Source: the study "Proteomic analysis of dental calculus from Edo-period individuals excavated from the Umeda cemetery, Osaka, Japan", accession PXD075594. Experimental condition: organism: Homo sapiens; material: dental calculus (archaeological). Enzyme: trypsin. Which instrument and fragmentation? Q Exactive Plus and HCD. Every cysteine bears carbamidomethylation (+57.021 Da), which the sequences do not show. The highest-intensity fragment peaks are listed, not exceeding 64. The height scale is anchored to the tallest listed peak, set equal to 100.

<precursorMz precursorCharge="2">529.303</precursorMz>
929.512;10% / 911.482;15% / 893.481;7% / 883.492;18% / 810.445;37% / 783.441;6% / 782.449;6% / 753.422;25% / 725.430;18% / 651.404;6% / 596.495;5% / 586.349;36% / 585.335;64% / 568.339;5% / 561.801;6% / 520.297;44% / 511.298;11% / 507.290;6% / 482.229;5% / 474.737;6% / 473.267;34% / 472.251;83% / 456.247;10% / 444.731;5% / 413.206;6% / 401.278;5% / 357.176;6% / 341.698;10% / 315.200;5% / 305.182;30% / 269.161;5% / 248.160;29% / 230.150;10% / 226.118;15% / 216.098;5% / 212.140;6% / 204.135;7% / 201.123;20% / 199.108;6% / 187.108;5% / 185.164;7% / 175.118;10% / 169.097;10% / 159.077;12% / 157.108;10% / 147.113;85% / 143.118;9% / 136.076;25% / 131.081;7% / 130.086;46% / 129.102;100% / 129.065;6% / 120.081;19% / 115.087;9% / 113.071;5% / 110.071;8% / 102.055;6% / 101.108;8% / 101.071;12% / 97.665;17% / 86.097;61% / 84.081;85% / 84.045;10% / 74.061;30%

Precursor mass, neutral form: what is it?
Applying (m/z − 1.00728) × 2 yields 1056.591 Da.

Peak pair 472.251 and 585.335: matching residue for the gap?
With a residue mass of 113.084, leucine or isoleucine (L/I) matches the gap of 113.084.

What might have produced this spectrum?
RTVDLPAGTK - near certain

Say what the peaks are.
74.061  Imm-T
84.081  Imm-K-NH3
86.097  Imm-L/I
101.071  AG-CO internal
101.108  Imm-K
129.065  AG internal
129.102  y1-H2O
130.086  y1-NH3
131.081  GT-CO internal
147.113  y1
159.077  GT internal
169.097  PA internal
201.123  TV internal
226.118  PAG internal
230.150  y2-H2O
248.160  y2
305.182  y3
341.698  b6++
456.247  b9++
472.251  b4
473.267  y5
520.297  p-H2O++
568.339  y6-H2O
585.335  b5
586.349  y6
725.430  a7
753.422  b7
782.449  y8-H2O
810.445  b8
883.492  y9-H2O
893.481  b9-H2O
911.482  b9

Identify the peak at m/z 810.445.
m/z 810.445, ion b8, the first 8 residues (RTVDLPAG), charge 1+.

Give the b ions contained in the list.
b4, b5, b6, b7, b8 and b9.

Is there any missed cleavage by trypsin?
Missed cleavage count: 1; located after R1.